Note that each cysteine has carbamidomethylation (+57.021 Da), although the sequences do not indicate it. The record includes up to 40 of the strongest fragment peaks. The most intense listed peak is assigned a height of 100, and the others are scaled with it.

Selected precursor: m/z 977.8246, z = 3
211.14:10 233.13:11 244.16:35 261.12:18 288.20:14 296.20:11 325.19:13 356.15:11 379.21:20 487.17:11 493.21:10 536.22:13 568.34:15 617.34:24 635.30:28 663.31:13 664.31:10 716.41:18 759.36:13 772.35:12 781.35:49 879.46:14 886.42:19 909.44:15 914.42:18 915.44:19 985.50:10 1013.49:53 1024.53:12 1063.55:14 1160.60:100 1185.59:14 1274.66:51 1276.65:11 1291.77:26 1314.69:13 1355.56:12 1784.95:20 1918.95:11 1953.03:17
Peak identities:
* 617.34 = y5+
* 716.41 = y6+ +V
* 879.46 = y7+ +Y
* 1063.55 = y9+ +SP
* 1160.60 = y10+ +P
* 1274.66 = y11+ +N
* 1918.95 = y17+
* 379.21 = b3+ +LQH
* 914.42 = b7+
* 1013.49 = b8+ +V
* 886.42 = b15++
* 759.36 = b6-H2O+
* 985.50 = a8+
* 233.13 = int(PY-CO)
* 261.12 = int(PY)
* 296.20 = int(VPV)
* 536.22 = int(HPDW)
Interpretation: LQHPDWHVPVVGEYNPSPYVSLNQR (prob. 0.90)
Chemical formula: C134H195N37O38 | Calculated mass: 2930.4464 Da | Matched intensity: 52% | Bond coverage: 9 of 24 | Source protein: Rhomboid domain-containing protein (A0A3Q0KRJ0) | Protein's organism: Schistosoma mansoni | Neutral mass: 2930.452 Da | Stretches of unproven order: L1-H3, P4-H7, P9-Y14, S17-P18, S21-R25

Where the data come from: The sample analysed here came from Schistosoma mansoni. Recorded for this sample: material: male posterior third (back end); time: adult, 45 days after mouse infection; sex: male. Digested with trypsin.